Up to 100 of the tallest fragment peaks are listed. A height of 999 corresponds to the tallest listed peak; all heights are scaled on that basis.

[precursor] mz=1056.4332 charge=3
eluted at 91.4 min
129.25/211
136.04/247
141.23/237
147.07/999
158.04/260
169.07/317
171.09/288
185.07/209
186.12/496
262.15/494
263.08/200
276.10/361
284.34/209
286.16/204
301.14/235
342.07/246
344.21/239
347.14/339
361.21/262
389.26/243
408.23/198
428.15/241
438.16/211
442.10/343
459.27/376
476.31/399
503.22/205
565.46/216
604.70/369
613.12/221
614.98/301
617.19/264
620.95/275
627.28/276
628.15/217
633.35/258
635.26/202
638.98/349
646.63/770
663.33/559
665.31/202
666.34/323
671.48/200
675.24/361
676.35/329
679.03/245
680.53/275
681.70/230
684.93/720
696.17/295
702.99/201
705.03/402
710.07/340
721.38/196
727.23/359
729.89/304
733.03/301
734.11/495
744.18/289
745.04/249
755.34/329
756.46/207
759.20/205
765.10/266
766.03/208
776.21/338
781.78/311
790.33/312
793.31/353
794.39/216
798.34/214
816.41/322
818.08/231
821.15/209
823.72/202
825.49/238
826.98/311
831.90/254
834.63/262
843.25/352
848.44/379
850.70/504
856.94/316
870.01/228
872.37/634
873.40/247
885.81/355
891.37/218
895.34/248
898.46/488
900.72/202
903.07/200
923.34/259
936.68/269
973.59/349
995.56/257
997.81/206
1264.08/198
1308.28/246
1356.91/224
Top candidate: NADM[Oxidation]SEDM[Oxidation]QQDAVDC[Carbamidomethyl]ATQAMEKYNIEK
How sure: very likely
Next best: NADMSEDM[Oxidation]QQDAVDC[Carbamidomethyl]ATQAM[Oxidation]EKYNIEK [long shot]
Modifications: oxidation on M4, oxidation on M8 and carbamidomethylation on C15 | Bond coverage: 12 of 26 | Protein match: Dynein light chain 2, cytoplasmic (Dynll2, Q9D0M5) | Protein positions: 10-36 | Organism: Mus musculus | Observed mass: 3166.278 Da | Order taken from the database: N1-A2, M4-A12, C15-T17, Q18-M20, E21-K22
Peak identities, assuming the first: 136.04 (immonium Y), 147.07 (y1), 158.04 (a2), 186.12 (b2), 276.10 (y2), 301.14 (b3), 389.26 (y3), 503.22 (y4), 627.28 (y10²⁺), 666.34 (y5), 734.11 (b13²⁺), 793.31 (y13²⁺), 850.70 (y14²⁺), 898.46 (b16-H2O²⁺), 900.72 (y15²⁺), 923.34 (y7)

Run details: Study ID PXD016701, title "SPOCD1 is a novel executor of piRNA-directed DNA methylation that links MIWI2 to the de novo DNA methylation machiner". Sample: Mus musculus. Experimental condition: material: foetal testis; time: embryonic day 16.5; genotype: wild type; treatment: benzonase; extract: anti-HA immunoprecipitation. Enzyme: trypsin. Spectra were recorded on Orbitrap Fusion Lumos using HCD fragmentation. Fragments were measured at unit resolution, so match them within 0.5 m/z.